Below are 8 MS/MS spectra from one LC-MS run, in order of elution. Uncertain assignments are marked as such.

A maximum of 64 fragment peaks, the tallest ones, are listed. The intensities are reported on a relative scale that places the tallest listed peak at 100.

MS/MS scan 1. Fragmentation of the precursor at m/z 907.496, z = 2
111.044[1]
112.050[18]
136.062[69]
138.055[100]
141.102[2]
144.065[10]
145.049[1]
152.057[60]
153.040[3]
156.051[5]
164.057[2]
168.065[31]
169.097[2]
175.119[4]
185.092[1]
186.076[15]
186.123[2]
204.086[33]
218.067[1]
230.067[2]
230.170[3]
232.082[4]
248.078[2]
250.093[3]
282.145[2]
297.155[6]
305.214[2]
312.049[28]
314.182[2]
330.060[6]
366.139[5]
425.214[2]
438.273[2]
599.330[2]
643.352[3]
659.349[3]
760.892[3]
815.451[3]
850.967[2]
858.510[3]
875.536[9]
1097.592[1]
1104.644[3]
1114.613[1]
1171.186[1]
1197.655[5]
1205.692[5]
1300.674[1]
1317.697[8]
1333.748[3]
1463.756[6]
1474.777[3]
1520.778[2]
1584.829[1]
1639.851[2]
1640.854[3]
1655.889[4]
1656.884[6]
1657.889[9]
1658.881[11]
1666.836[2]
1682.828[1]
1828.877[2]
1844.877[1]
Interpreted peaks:
y1	175.119
y6	875.536
y8	1104.644
y9	1205.692
y10	1333.748
y13^2+	815.451
y14^2+	850.967
b2	185.092
b3	282.145
y6-17	858.510
whole tag	305.214
Top candidate: (ac)-AAPAQQTTQPGGGK(tmtpro)R [0.90]
Mods: acetylation on the N-terminus and a TMTpro tag on K14 | Elemental formula: C70[13C]7H129N23[15N]2O25 | Protein: THUMP domain-containing protein 1 (THUMPD1, Q9NXG2) | Precursor neutral mass: 1812.977 Da

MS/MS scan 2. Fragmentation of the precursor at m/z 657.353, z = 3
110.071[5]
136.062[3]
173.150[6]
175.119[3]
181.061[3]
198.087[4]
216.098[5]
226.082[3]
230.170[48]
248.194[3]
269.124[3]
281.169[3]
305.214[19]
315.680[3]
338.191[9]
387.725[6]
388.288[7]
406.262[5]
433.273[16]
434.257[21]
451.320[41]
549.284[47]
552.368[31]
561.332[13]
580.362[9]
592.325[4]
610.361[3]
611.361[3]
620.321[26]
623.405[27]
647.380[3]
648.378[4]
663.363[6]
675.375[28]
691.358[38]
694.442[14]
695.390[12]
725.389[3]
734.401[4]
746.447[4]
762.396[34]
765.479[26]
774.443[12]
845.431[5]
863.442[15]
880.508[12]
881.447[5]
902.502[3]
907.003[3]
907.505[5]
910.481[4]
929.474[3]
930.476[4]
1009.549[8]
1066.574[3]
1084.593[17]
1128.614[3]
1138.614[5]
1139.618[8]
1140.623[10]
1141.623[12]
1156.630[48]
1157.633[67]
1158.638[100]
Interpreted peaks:
y1	451.320
y2	580.362
y3	695.390
y5	910.481
b1	433.273
b2	561.332
b3	675.375
b4	774.443
b5	902.502
a3	647.380
a4	746.447
whole tag	305.214
Top candidate: (tmtpro)-QQNVQSASQDEK(tmtpro) [0.99]
Mods: a TMTpro tag on the N-terminus and a TMTpro tag on K12 | Elemental formula: C69[13C]14H138N20[15N]4O30 | Protein: WASH complex subunit 4 (WASHC4, Q2M389) | Precursor neutral mass: 1969.037 Da

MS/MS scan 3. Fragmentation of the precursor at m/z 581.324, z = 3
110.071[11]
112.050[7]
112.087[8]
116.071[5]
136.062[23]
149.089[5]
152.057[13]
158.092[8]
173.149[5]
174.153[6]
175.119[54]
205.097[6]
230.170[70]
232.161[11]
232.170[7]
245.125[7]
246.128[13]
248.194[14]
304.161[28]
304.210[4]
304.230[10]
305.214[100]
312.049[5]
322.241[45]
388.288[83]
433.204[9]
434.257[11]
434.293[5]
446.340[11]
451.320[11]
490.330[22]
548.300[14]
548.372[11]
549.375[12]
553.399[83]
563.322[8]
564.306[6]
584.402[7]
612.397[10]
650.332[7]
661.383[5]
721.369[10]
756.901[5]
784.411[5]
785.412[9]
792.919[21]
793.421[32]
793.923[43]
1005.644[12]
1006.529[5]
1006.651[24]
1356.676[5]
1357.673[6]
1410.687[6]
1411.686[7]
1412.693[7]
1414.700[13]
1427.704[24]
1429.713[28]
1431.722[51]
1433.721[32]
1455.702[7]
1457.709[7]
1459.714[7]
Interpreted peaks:
y1	175.119
y2	304.161
y3	433.204
b1	434.257
b2	548.300
b3	661.383
y1-17	158.092
imm R-17	112.087
whole tag	305.214
Top candidate: (tmtpro)-ENISK(tmtpro)EEER [0.90]
Mods: a TMTpro tag on the N-terminus and a TMTpro tag on K5 | Elemental formula: C61[13C]14H126N16[15N]4O26 | Protein: Iron-sulfur clusters transporter ABCB7, mitochondrial (ABCB7, O75027) | Precursor neutral mass: 1740.950 Da

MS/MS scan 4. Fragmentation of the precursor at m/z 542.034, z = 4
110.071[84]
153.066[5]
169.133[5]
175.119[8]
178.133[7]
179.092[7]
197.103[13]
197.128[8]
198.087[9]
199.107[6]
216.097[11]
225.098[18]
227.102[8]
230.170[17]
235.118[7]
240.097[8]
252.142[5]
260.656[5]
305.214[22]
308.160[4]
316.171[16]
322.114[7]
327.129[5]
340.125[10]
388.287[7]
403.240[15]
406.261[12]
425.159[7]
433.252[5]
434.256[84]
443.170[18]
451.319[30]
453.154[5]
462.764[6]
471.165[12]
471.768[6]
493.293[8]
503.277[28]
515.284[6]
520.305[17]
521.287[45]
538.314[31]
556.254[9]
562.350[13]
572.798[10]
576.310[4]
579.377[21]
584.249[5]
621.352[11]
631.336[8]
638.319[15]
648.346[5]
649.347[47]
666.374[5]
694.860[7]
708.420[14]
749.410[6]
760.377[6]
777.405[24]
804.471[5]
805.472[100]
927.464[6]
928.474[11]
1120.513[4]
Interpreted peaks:
y1	451.319
y2	579.377
y3	708.420
y4	805.472
y4^2+	403.240
y5^2+	471.768
y6^2+	515.284
y7^2+	572.798
y8^2+	638.319
y9^2+	694.860
b1	434.256
b2	521.287
b3	649.347
b4	777.405
y2-17	562.350
y5-18^2+	462.764
b2-18	503.277
b3-18	631.336
b4-17	760.377
a1	406.261
a2	493.293
a3	621.352
a4	749.410
int(SH-28)	197.103
int(SQ-18)	198.087
int(PE-28)	199.107
int(SQ)	216.097
int(SH)	225.098
int(PE)	227.102
int(HP)	235.118
int(DSH-18)	322.114
int(DSH)	340.125
int(MDSH)	471.165
imm H	110.071
whole tag	305.214
Top candidate: (tmtpro)-ESQQLMDSHPEQK(tmtpro) [0.99]
Mods: a TMTpro tag on the N-terminus and a TMTpro tag on K13 | Elemental formula: C79[13C]14H151N21[15N]4O31S | Protein: Spectrin beta chain, erythrocytic (SPTB, P11277) | Precursor neutral mass: 2164.107 Da

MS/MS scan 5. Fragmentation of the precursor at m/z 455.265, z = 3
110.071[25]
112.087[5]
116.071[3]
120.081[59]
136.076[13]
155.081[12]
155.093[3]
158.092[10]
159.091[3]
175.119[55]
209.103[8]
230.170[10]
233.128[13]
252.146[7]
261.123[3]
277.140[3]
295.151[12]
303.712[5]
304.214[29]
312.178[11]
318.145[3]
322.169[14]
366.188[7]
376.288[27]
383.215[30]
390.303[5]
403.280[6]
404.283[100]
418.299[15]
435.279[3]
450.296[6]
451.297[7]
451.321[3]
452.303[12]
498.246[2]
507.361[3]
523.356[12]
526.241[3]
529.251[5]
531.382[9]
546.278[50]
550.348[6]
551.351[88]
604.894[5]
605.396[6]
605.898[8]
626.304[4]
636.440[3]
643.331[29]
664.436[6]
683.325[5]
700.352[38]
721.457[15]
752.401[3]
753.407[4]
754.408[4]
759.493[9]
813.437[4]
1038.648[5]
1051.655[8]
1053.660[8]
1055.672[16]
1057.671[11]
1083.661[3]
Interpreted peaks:
y1	175.119
y2	312.178
y3	383.215
y4	546.278
y5	643.331
y5^2+	322.169
y6	700.352
y7	813.437
b1	404.283
b2	551.351
b3	664.436
b4	721.457
y1-17	158.092
y2-17	295.151
y3-17	366.188
y4-17	529.251
y5-17	626.304
y6-17	683.325
a1	376.288
a2	523.356
a3	636.440
int(GP)	155.081
int(AH)	209.103
int(PY-28)	233.128
int(PY)	261.123
int(GPY)	318.145
imm H	110.071
imm R-17	112.087
imm F	120.081
imm Y	136.076
Top candidate: (tmtpro)-VFLGPYAHR [0.99]
Mods: a TMTpro tag on the N-terminus | Elemental formula: C59[13C]7H99N15[15N]2O14 | Protein: Semaphorin-3A (SEMA3A, Q14563) | Precursor neutral mass: 1362.773 Da

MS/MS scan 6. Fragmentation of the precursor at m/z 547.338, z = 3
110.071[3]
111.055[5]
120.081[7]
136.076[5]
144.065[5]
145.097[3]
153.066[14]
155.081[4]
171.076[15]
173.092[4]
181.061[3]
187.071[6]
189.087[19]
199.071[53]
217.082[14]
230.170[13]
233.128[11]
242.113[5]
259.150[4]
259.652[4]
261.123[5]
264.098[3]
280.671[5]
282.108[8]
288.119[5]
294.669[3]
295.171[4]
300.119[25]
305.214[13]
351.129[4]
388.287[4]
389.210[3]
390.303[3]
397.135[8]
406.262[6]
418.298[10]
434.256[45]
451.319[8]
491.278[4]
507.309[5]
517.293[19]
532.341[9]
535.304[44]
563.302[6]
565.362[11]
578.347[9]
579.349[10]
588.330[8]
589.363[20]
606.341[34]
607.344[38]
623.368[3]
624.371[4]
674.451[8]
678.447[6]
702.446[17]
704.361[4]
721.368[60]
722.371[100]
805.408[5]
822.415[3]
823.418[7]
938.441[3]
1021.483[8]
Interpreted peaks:
y1	451.319
y2	565.362
y3	678.447
b1	418.298
b2	532.341
b3	589.363
b4	702.446
a1	390.303
a4	674.451
imm Y	136.076
whole tag	305.214
Top candidate: (tmtpro)-LNGLPYLNK(tmtpro) [0.90]
Mods: a TMTpro tag on the N-terminus and a TMTpro tag on K9 | Elemental formula: C64[13C]14H128N14[15N]4O19 | Protein: Exostosin-like 3 (EXTL3, O43909) | Precursor neutral mass: 1638.992 Da

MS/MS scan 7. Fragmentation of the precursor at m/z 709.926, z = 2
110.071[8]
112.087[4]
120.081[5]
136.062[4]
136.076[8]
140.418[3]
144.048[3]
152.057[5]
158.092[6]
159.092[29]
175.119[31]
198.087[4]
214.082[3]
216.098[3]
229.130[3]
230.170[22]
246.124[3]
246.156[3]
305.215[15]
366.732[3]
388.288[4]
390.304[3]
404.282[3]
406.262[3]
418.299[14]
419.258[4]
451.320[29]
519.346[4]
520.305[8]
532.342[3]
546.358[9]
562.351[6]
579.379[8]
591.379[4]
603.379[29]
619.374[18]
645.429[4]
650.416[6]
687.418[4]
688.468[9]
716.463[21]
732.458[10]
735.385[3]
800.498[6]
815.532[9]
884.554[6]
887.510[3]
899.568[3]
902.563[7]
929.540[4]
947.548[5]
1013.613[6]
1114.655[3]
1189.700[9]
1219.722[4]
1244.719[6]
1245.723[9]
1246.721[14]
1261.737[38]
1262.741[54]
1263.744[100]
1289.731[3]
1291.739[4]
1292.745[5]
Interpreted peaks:
y1	175.119
y7	887.510
b1	419.258
b2	532.342
b3	645.429
b8	1244.719
y1-17	158.092
imm R-17	112.087
whole tag	305.215
b8 13C	1245.723
Top candidate: (tmtpro)-NLLNC(cam)LIVR [0.60]
Precursor neutral mass: 1417.837 Da
Likely also present: (tmtpro)-TNVIQSLLAR/2 at m/z 709.94, with y2 246.156, b2 520.305, b3 619.374, y6 687.418, b4 732.458, y7 800.498, y8 899.568, b6 947.548, y9 1013.613

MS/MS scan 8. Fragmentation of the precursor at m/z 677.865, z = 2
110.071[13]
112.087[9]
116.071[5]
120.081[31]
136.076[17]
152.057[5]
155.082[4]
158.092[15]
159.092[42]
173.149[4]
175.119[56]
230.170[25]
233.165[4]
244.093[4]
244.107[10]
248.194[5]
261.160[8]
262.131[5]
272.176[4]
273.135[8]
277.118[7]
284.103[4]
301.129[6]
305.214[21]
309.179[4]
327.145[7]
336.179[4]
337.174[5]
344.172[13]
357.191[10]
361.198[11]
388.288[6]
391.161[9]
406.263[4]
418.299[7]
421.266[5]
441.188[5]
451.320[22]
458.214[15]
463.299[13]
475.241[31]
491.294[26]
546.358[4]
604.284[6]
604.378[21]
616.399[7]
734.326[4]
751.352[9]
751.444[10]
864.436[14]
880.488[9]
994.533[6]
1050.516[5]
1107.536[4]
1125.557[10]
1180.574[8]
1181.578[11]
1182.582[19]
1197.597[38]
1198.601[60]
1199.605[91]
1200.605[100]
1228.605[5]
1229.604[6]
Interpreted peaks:
y1	175.119
y2	361.198
y3	475.241
y4	604.284
y5	751.352
y6	864.436
b1	491.294
b2	604.378
b3	751.444
b4	880.488
b5	994.533
y1-17	158.092
y2-17	344.172
y3-17	458.214
y5-17	734.326
a1	463.299
int(FEN)	391.161
imm R-17	112.087
imm F	120.081
imm W	159.092
whole tag	305.214
Top candidate: (tmtpro)-WIFENWR [0.99]
Mods: a TMTpro tag on the N-terminus | Elemental formula: C60[13C]7H92N14[15N]2O14 | Protein: Xin actin-binding repeat-containing protein 1 (XIRP1, Q702N8) | Precursor neutral mass: 1353.715 Da

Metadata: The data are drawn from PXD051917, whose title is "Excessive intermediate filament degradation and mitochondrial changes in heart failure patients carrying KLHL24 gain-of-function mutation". Source species: Homo sapiens. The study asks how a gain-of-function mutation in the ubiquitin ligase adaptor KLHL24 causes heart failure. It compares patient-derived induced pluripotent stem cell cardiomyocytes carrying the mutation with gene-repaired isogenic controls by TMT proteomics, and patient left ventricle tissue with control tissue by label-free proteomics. Enzyme used for proteolysis: trypsin. How were the spectra acquired? On Orbitrap Exploris 480, using HCD.